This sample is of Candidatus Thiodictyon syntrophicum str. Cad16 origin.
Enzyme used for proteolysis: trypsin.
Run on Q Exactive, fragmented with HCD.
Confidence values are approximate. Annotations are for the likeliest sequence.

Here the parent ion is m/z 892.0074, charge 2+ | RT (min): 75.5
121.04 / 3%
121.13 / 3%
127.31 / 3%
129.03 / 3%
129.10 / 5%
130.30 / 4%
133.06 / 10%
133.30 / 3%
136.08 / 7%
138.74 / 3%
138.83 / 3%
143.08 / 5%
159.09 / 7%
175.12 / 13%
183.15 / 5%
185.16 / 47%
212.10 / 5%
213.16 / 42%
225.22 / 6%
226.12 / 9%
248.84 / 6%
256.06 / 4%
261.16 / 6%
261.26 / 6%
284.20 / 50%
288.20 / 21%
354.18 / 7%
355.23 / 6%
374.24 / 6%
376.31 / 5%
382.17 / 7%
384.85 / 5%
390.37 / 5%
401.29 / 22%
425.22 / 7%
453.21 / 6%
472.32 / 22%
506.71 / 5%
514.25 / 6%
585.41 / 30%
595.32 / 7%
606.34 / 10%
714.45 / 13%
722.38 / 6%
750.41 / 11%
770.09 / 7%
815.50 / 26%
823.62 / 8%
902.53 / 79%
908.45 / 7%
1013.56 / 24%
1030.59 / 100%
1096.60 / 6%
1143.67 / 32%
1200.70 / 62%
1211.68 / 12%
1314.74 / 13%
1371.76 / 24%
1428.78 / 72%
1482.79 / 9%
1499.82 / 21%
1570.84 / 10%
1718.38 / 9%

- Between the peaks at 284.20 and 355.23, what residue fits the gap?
  The gap is 71.03, which matches alanine (A), residue mass 71.04.

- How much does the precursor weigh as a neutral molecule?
  It is 1782.000 Da, since (m/z − 1.00728) × 2 gives that value.

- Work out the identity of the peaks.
  1030.59 [y9], 902.53 [y8], 1428.78 [y14], 1200.70 [y11], 284.20 [b3], 185.16 [a2], 213.16 [b2], 1143.67 [y10], 585.41 [y5], 815.50 [y7], 1371.76 [y13], 1013.56 [y9-NH3], 472.32 [y4], 401.29 [y3], 288.20 [y2], 1499.82 [y15], 175.12 [y1], 1314.74 [y12], 714.45 [y6], 750.41 [y15++], 1570.84 [y16], 1482.79 [y15-NH3], 355.23 [b4], 143.08 [internal AA]

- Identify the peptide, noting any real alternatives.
    LVAAGGNGLQSTELALLR 0.99